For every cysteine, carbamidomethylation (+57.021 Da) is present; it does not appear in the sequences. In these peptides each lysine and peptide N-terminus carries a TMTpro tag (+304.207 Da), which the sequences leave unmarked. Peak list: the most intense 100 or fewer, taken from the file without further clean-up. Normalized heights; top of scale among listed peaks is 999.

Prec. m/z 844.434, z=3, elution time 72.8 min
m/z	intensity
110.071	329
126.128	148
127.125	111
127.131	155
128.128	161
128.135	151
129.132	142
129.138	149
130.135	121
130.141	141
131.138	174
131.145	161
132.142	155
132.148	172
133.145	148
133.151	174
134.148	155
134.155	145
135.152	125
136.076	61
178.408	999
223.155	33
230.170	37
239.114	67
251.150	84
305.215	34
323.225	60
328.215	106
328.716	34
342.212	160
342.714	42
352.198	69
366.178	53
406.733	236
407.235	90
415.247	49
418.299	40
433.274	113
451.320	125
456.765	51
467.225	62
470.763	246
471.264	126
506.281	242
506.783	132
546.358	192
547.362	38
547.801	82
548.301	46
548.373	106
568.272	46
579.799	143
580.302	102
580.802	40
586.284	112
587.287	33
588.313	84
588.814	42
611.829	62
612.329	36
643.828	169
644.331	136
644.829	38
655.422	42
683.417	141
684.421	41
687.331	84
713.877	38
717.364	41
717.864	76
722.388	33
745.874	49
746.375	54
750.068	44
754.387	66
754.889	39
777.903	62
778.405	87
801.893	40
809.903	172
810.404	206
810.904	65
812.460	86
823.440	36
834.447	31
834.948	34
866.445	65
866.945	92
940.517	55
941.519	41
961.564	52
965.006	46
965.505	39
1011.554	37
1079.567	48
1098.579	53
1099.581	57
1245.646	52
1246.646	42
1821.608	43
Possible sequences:
1. QLHEQAM(+15.99)QFGQLLTHLDTT | 99%
Modifications: oxidation on M7
Formula: C104[13C]7H176N28[15N]2O35S
Monoisotopic mass: 2530.2811 Da
Backbone bonds with an ion: 14 of 18
Protein match: Dynactin subunit 2 (DCTN2, Q13561)
Residues: 338-356
Order not shown by the fragments: H15-T19
Marked peaks: 586.284 y5, 687.331 y6, 1098.579 y10, 1245.646 y11, 433.274 b1, 546.358 b2, 683.417 b3, 342.212 b3^2+, 812.460 b4, 406.733 b4^2+, 940.517 b5, 470.763 b5^2+, 1011.554 b6, 506.281 b6^2+, 579.799 b7^2+, 643.828 b8^2+, 717.364 b9^2+, 745.874 b10^2+, 809.903 b11^2+, 866.445 b12^2+, 568.272 y5-H2O, 965.006 b14-NH3^2+, 655.422 a3, 223.155 int LH-CO, 239.114 int TH, 251.150 int LH, 352.198 int LTH, 366.178 int HLD, 467.225 int THLD, 110.071 H immonium, 305.215 intact tag, 126.128 tag reporter, 127.125 tag reporter, 127.131 tag reporter, 128.128 tag reporter, 128.135 tag reporter, 129.132 tag reporter, 129.138 tag reporter, 130.135 tag reporter, 130.141 tag reporter, 131.138 tag reporter, 131.145 tag reporter, 132.142 tag reporter, 132.148 tag reporter, 133.145 tag reporter, 133.151 tag reporter, 134.148 tag reporter, 134.155 tag reporter, 135.152 tag reporter, 342.714 b3^2+ 13C, 407.235 b4^2+ 13C, 471.264 b5^2+ 13C, 506.783 b6^2+ 13C, 547.362 b2 13C, 580.302 b7^2+ 13C, 580.802 b7^2+ 13C2, 587.287 y5 13C, 644.331 b8^2+ 13C, 644.829 b8^2+ 13C2, 684.421 b3 13C, 746.375 b10^2+ 13C, 810.404 b11^2+ 13C, 810.904 b11^2+ 13C2, 866.945 b12^2+ 13C, 941.519 b5 13C, 965.505 b14-NH3^2+ 13C, 1099.581 y10 13C, 1246.646 y11 13C

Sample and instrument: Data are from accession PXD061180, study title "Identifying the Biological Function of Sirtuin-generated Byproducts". The analysed material came from Homo sapiens. Sample conditions: strain: HCT116; material: cell lysate; extract: soluble fraction after 48-58 °C heat gradient; multiplexed treatments: water control, O-acetyl-ADP-ribose, ADP-ribose, nicotinamide, NAD, AMP (1 mM each). Enzymatic digestion was performed using trypsin. The fragmentation method was HCD, and the measurements were made on Orbitrap Fusion Lumos.